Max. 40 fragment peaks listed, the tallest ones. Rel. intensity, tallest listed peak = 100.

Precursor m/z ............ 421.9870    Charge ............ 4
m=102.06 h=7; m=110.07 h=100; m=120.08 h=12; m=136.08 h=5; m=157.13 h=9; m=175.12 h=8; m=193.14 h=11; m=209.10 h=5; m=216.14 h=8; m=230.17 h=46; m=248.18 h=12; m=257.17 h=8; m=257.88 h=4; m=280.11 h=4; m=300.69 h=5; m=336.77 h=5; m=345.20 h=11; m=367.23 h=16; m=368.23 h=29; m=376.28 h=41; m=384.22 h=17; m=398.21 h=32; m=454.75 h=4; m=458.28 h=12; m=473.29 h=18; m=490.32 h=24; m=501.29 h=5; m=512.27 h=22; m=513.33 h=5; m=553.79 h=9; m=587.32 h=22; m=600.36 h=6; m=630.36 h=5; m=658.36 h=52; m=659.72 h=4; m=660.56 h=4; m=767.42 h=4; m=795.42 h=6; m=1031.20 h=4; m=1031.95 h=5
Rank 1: (+229.16)-DLEAHIDTANK(+229.16) (99%)
Mods: a TMT 6/10/11-plex tag on the N-terminus and a TMT 6/10/11-plex tag on K11 | Calculated mass: 1683.9197 Da | Error: -0.5 ppm | Cleavages seen: 9 of 10 | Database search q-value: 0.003 | Taxon: Mus musculus | Measured neutral mass: 1683.919 Da | Order not fixed by the main ion series: T8-A9
Marked peaks:
376.28: y1 +K(+229.16)
490.32: y2 +N
345.20: b1 +(+229.16)-D
458.28: b2 +L
587.32: b3 +E
658.36: b4 +A
795.42: b5 +H
398.21: b5^2+
454.75: b6^2+ +I
512.27: b7^2+ +D
473.29: y2-17
553.79: b8-18^2+
630.36: a4
767.42: a5
209.10: int AH
102.06: Imm-E
110.07: Imm-H
230.17: whole tag

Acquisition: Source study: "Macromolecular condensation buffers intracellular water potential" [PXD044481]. The specimen is from Mus musculus. Conditions of this sample: material: primary lung fibroblasts; tmt channels: control, hypoosmotic, hyperosmotic, low temperature, high temperature (duplicates) mixed in one run. The digest was prepared with trypsin. Note that the data were acquired on Q Exactive with HCD fragmentation.